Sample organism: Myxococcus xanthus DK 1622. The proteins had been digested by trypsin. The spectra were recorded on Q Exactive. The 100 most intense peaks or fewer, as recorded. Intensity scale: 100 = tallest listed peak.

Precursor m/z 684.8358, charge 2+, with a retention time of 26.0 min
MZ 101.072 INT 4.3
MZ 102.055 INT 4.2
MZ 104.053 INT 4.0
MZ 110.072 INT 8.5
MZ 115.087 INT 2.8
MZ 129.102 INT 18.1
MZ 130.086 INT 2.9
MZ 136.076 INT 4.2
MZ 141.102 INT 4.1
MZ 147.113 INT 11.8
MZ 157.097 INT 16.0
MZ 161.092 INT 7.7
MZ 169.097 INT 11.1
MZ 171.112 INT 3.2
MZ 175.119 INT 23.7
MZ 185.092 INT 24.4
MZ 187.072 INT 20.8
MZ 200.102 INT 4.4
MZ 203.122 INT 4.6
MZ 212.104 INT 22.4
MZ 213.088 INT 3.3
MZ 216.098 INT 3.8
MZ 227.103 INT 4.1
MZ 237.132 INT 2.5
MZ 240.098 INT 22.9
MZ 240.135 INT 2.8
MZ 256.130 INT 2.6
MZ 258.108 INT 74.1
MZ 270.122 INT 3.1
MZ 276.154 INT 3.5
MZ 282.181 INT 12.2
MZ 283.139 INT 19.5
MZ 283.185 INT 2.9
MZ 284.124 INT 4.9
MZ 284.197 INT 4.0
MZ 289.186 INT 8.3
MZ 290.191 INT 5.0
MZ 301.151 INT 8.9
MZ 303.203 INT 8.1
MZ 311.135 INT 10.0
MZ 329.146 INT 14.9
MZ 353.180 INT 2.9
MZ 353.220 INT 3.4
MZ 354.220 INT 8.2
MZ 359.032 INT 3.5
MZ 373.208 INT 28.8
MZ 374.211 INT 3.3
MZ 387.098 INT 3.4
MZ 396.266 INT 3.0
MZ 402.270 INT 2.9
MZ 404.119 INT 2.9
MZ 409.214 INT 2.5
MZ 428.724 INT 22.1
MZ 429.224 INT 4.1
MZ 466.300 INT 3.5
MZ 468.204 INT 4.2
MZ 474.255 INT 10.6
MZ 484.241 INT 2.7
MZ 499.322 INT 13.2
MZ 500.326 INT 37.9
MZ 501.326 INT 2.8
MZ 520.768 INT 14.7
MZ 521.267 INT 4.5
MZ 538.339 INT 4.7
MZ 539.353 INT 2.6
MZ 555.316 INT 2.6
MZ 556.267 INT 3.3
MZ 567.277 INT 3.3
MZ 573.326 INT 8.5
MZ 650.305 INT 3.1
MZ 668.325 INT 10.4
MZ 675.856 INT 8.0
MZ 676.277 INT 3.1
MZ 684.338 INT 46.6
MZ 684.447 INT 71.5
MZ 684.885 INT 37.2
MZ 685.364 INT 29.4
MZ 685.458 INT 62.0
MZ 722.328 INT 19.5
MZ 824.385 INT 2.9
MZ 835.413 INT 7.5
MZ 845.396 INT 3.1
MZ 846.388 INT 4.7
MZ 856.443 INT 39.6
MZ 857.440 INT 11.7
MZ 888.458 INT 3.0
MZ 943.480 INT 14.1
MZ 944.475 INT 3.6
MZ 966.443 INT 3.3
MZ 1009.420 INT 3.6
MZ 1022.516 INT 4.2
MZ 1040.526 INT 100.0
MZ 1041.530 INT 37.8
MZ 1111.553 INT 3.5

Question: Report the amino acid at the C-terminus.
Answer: That is lysine (K).

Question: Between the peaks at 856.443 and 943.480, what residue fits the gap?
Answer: A difference of 87.037 is observed; it matches serine (S), residue mass 87.032.

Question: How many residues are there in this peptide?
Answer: 14 amino acid residues.

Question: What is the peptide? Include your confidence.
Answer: EGAAPSPADVTPEK (prob. 0.99)

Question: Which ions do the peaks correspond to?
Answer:
102.055: a1+
129.102: y1-H2O+
130.086: y1-NH3+
141.102: internal-AP-CO
147.113: y1+
157.097: internal-PS-CO
169.097: internal-AP
185.092: internal-PS
187.072: b2+
200.102: internal-GAA
227.103: internal-PE
240.098: b3-H2O+
240.135: internal-AAP
256.130: internal-APS
258.108: b3+
276.154: y2+
284.124: internal-PAD
301.151: a4+
311.135: b4-H2O+
329.146: b4+
353.180: internal-APSP
373.208: y3+
374.211: y3+ 13C
428.724: y8++
429.224: y8++ 13C
474.255: y4+
484.241: internal-PADVT
520.768: y10++
521.267: y10++ 13C
555.316: y5-H2O+
567.277: internal-PSPADV
573.326: y5+
856.443: y8+
857.440: y8+ 13C
943.480: y9+
944.475: y9+ 13C
1022.516: y10-H2O+
1040.526: y10+
1041.530: y10+ 13C
1111.553: y11+

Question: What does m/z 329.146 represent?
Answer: The ion observed at m/z 329.146 is b4+. It represents the first 4 residues (EGAA), charge 1+.

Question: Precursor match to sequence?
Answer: By calculation the m/z is 684.8357, which means an error of +0.1 ppm.

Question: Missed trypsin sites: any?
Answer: The peptide contains none.